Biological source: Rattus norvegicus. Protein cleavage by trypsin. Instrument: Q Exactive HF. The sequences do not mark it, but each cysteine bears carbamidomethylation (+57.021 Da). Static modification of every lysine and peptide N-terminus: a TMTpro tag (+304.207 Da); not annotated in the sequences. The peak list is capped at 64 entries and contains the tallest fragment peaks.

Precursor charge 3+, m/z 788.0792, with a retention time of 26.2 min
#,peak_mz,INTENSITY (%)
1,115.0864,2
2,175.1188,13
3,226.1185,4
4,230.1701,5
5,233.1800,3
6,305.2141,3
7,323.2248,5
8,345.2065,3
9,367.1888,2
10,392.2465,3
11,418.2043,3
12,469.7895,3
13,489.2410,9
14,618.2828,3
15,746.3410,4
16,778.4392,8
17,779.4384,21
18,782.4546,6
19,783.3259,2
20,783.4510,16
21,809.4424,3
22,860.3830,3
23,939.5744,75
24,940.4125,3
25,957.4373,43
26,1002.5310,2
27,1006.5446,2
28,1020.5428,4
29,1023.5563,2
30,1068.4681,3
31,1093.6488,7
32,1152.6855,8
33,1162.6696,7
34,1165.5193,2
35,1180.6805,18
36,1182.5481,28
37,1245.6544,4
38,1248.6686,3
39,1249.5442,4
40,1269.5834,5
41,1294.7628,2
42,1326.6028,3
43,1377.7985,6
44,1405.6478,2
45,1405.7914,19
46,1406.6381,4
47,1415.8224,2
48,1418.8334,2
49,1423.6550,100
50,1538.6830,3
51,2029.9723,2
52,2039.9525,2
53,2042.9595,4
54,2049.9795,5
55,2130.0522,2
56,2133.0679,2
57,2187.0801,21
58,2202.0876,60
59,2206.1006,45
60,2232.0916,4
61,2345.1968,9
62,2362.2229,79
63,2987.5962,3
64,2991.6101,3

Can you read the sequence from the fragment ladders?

Precursor: m/z 788.0792; charge: 3+; neutral mass: 2361.216 Da.

y ladder, starting at 19.018 for water plus a proton, read from the C-terminus:
y1 175.1188: +156.1010 = R
y(n) 418.2043: +243.0855 = a gap, perhaps D + Q, or E + N, or G + W
y(n) 489.2410: +71.0367 = A
y(n) 618.2828: +129.0418 = E
y(n) 746.3410: +128.0582 = Q
y(n) 860.3830: +114.0420 = N
y(n) 957.4373: +97.0543 = P
y(n) 1182.5481: +225.1108 = a gap, perhaps P + Q
y(n) 1269.5834: +87.0353 = S
y(n) 1326.6028: +57.0194 = G
y(n) 1423.6550: +97.0522 = P
y(n) 1538.6830: +115.0280 = D
Gap between the last y ion and the whole peptide (MH+): 823.54 = a gap, perhaps K(+304.21) + S, after taking off the terminal +304.21

b ladder, starting at 1.007 for a proton, read from the N-terminus:
b1 392.2465: +391.2392 = S with the terminal +304.21
b3 939.5744: +547.3279 = a gap, perhaps D + K(+304.21)
b5 1093.6488: +154.0744 = a gap, perhaps G + P
b6 1180.6805: +87.0317 = S
b8 1405.7914: +225.1109 = a gap, perhaps P + Q

From b 392.2465, y 1538.6830 and the neutral mass: 432.30 = K(+304.21)

Reading, N- to C-terminus: SKDPGS{225.1109}PNQEA{243.0855}R (unresolved stretches are given as masses).

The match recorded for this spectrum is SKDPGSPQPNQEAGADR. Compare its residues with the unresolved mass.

225.1109: PQ, 225.111 by calculation
243.0855: GAD, 243.086 by calculation
The whole peptide comes to 2361.217 Da, against 2361.216 measured.

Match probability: 0.99
What each peak is:
- y1, 175.1188
- int PQ, 226.1185
- intact tag, 305.2141
- b1, 392.2465
- y4, 418.2043
- y5, 489.2410
- y6, 618.2828
- y7, 746.3410
- y8, 860.3830
- b3, 939.5744
- y9-NH3, 940.4125
- y9, 957.4373
- y10-NH3, 1068.4681
- b5, 1093.6488
- a6, 1152.6855
- b6-H2O, 1162.6696
- y11-NH3, 1165.5193
- b6, 1180.6805
- y11, 1182.5481
- y12, 1269.5834
- y13, 1326.6028
- a8, 1377.7985
- y14-H2O, 1405.6478
- b8, 1405.7914
- y14-NH3, 1406.6381
- y14, 1423.6550
- y15, 1538.6830
- precursor, 2362.2229